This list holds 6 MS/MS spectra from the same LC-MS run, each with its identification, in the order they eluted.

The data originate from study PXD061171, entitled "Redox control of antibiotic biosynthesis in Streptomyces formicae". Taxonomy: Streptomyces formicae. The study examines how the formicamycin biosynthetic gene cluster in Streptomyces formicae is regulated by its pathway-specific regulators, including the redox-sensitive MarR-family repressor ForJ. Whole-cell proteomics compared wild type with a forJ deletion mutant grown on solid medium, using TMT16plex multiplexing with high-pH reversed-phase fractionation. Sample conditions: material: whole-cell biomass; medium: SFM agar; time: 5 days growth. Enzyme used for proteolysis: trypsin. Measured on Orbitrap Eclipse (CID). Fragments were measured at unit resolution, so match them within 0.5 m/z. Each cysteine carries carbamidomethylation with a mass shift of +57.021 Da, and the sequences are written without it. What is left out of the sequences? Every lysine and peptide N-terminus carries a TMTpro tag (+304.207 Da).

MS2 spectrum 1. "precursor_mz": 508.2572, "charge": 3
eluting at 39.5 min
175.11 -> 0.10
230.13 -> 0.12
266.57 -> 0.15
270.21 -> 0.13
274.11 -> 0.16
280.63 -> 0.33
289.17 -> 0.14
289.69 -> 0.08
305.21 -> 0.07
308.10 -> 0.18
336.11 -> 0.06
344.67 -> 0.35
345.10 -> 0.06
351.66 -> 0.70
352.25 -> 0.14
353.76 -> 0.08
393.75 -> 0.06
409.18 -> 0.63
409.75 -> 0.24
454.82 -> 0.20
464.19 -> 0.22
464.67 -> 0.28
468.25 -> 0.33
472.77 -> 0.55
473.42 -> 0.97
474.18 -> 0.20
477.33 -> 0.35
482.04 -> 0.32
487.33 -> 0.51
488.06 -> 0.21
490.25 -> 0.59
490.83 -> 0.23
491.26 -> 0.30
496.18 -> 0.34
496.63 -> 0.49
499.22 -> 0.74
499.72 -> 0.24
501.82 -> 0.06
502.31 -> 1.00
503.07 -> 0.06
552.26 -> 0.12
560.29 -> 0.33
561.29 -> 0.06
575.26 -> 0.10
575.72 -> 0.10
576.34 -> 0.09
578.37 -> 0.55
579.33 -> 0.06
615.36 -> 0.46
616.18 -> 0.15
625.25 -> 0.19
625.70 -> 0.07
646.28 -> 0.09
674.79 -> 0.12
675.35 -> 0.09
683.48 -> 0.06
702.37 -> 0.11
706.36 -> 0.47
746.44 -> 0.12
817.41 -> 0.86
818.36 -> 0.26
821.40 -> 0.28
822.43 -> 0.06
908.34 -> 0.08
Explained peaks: 175.11 (y1), 274.11 (y2), 308.10 (y5++), 351.66 (y6++), 409.18 (y7++), 454.82 (b6++), 468.25 (y4), 473.42 (y8++), 477.33 (b2), 502.31 (p-H2O+++), 552.26 (y10++), 560.29 (b3-H2O), 561.29 (b3-H2O isotope), 578.37 (b3), 579.33 (b3 isotope), 615.36 (y5), 616.18 (y5 isotope), 625.25 (b9++), 674.79 (b10++), 702.37 (y6), 706.36 (b4), 817.41 (y7), 818.36 (y7 isotope), 821.40 (b5), 822.43 (b5 isotope), 908.34 (b6)
ID: DGTQDSFGHVR (99%)
Chemical formula: C58[13C]7H100N18[15N]2O22 | Matched intensity: 52% | From protein: Pyrophosphate--fructose 6-phosphate 1-phosphotransferase (pfp, A0A291Q5P3) | Residues: 235-245

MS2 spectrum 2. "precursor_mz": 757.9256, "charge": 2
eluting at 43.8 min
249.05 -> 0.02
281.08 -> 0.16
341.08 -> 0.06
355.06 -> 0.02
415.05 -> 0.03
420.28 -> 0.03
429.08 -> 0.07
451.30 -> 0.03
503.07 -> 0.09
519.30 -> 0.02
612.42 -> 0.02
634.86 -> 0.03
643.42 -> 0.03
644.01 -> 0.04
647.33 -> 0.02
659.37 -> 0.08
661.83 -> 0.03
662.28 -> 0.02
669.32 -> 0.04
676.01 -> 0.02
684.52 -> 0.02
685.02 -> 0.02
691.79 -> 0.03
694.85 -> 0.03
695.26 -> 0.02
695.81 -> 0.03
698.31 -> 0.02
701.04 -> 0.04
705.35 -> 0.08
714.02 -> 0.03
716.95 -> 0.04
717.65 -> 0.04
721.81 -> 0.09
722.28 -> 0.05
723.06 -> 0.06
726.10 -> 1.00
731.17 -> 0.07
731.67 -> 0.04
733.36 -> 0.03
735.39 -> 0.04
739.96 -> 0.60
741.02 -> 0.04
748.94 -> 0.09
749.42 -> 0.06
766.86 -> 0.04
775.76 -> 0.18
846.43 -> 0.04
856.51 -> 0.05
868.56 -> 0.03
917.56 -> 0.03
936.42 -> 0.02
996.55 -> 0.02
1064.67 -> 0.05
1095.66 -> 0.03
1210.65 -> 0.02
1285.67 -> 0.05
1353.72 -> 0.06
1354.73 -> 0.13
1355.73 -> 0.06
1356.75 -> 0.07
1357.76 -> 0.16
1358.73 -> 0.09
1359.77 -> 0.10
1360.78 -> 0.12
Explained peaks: 420.28 (b1), 451.30 (y1), 519.30 (b2), 647.33 (b3), 669.32 (y3), 748.94 (p-H2O++), 846.43 (b5), 868.56 (y5), 917.56 (b6), 996.55 (y6), 1064.67 (b7), 1095.66 (y7)
ID: DVQAQAM[Oxidation]K (90%)
Chemical formula: C52[13C]14H113N13[15N]4O20S | Matched intensity: 9% | From protein: Helicase-like (KY5_6034, A0A291QHH6) | Residues: 740-747

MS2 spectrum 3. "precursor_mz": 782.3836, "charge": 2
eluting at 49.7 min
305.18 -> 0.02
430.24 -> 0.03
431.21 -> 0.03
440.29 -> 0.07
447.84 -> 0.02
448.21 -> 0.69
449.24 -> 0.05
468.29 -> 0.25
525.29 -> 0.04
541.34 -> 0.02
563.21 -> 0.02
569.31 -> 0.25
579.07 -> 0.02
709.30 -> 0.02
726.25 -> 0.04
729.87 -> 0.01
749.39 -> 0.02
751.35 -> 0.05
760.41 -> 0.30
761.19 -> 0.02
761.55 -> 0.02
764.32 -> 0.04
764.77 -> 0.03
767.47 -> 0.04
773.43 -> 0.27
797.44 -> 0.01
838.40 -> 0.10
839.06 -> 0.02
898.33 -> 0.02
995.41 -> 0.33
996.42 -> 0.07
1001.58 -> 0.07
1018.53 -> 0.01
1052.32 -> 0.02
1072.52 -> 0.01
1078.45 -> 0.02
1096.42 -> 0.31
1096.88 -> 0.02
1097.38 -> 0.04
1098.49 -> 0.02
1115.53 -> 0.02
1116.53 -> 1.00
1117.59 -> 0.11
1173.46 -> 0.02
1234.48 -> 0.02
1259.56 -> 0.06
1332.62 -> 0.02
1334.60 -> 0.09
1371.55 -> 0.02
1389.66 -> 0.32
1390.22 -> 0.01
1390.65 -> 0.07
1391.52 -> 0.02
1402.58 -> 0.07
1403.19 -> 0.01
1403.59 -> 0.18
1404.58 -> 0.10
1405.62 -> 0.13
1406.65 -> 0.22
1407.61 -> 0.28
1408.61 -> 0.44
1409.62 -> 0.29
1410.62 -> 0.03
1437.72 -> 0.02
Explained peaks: 430.24 (y4-H2O), 431.21 (y4-NH3), 440.29 (a1), 448.21 (y4), 449.24 (y4 isotope), 468.29 (b1), 541.34 (a2), 563.21 (y5), 569.31 (b2), 726.25 (y6), 749.39 (b4-H2O), 767.47 (b4), 773.43 (p-H2O++), 838.40 (b5), 995.41 (y9), 996.42 (y9 isotope), 1001.58 (b6), 1078.45 (y10-H2O), 1096.42 (y10), 1116.53 (b7), 1117.59 (b7 isotope), 1173.46 (b8), 1389.66 (b10)
ID: YTPTAYDGTDR (99%)
Chemical formula: C62[13C]7H103N15[15N]2O24 | Matched intensity: 59% | From protein: Hydride transferase 1 (KY5_1235, A0A291Q409) | Residues: 244-254

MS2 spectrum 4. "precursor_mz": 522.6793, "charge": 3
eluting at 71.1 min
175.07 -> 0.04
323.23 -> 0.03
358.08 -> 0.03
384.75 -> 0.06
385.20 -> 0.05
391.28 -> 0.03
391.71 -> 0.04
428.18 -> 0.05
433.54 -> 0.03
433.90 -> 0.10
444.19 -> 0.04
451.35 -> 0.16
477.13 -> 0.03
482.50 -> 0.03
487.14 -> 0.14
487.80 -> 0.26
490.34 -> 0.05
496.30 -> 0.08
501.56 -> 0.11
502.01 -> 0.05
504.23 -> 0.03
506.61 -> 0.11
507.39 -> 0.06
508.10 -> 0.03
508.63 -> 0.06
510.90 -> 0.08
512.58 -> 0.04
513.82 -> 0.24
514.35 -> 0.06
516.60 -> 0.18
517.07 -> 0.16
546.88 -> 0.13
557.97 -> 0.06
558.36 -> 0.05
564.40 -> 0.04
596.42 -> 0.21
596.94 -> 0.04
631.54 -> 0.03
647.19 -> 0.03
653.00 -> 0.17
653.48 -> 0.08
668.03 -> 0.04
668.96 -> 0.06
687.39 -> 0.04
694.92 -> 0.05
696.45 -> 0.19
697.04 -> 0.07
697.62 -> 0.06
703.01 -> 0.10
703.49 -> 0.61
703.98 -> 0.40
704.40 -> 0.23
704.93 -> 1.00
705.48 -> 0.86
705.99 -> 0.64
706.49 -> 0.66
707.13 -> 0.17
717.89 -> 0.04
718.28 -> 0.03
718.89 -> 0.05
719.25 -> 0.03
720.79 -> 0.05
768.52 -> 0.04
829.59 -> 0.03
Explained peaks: 175.07 (y1), 433.90 (b2++), 517.07 (p-H2O+++), 546.88 (b4++), 596.42 (b5++), 653.00 (b6++), 696.45 (b7++), 829.59 (y7)
ID: KELLVLSR (90%)
Chemical formula: C59[13C]14H130N14[15N]4O18 | Matched intensity: 12% | From protein: Small ribosomal subunit protein uS2 (rpsB, A0A291QG86) | Residues: 133-140

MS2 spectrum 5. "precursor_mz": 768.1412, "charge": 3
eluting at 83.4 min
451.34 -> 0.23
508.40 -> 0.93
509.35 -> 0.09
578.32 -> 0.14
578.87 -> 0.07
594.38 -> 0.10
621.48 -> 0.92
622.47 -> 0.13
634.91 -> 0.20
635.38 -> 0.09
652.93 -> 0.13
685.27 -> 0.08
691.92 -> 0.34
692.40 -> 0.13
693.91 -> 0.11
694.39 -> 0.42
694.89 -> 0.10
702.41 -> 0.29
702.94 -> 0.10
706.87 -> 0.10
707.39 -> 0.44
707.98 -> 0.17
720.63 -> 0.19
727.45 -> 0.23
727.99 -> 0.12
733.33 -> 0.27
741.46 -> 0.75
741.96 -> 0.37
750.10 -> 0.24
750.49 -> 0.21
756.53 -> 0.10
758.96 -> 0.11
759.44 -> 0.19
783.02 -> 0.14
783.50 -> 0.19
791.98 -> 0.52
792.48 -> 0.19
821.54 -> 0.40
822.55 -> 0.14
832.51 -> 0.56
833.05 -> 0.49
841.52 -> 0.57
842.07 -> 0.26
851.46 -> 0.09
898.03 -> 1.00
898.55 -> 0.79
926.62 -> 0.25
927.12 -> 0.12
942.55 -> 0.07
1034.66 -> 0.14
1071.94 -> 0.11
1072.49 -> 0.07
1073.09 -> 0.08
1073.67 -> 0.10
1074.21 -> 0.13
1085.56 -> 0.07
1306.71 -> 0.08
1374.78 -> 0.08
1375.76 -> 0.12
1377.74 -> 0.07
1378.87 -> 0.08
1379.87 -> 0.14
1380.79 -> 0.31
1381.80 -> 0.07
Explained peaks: 451.34 (y1), 508.40 (y2), 509.35 (y2 isotope), 578.32 (b8++), 621.48 (y3), 622.47 (y3 isotope), 634.91 (b9++), 691.92 (b11++), 702.41 (y4-H2O), 720.63 (y4), 741.46 (b12++), 783.02 (b13-H2O++), 791.98 (b13++), 821.54 (y5), 822.55 (y5 isotope), 832.51 (b14-H2O++), 841.52 (b14++), 898.03 (b15++), 926.62 (b16++), 1034.66 (y8), 1374.78 (y11)
ID: RPVAEANLLGGVTVLGK (99%)
Chemical formula: C91[13C]14H182N24[15N]4O28 | Matched intensity: 52% | From protein: Putative secreted protein (KY5_1774c, A0A291Q5B0) | Residues: 153-169

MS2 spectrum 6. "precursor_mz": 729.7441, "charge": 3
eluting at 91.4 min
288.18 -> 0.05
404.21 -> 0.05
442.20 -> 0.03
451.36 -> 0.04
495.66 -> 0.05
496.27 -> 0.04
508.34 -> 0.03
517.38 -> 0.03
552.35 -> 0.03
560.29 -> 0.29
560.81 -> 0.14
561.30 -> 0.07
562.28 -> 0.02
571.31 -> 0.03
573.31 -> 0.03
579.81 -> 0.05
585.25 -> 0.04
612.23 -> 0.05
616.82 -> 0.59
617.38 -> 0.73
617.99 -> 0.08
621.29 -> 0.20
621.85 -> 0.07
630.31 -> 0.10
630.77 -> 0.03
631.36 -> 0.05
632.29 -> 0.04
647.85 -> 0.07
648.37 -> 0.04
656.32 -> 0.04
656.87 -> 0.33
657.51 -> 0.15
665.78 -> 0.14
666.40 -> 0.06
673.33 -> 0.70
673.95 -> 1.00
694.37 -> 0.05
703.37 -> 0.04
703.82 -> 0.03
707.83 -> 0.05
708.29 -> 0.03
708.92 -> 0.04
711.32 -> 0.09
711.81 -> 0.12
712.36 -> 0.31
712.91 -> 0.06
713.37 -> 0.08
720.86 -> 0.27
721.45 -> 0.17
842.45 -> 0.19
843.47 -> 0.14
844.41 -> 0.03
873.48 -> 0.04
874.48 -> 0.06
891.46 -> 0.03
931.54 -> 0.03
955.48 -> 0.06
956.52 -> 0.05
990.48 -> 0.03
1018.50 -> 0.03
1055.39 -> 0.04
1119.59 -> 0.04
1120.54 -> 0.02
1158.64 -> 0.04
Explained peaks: 288.18 (y2), 560.29 (b8++), 616.82 (b9++), 673.33 (b10++), 711.32 (y7-H2O), 712.36 (y7-NH3), 720.86 (b11-H2O++), 842.45 (y8), 873.48 (b6-H2O), 955.48 (y9), 990.48 (b7), 1119.59 (b8), 1120.54 (b8 isotope)
ID: TSPSVDVEILLPAGSELR (90%)
Chemical formula: C90[13C]7H164N22[15N]2O32 | Matched intensity: 35% | From protein: DUF4097 domain-containing protein (KY5_5708, A0A291QGT9) | Residues: 75-92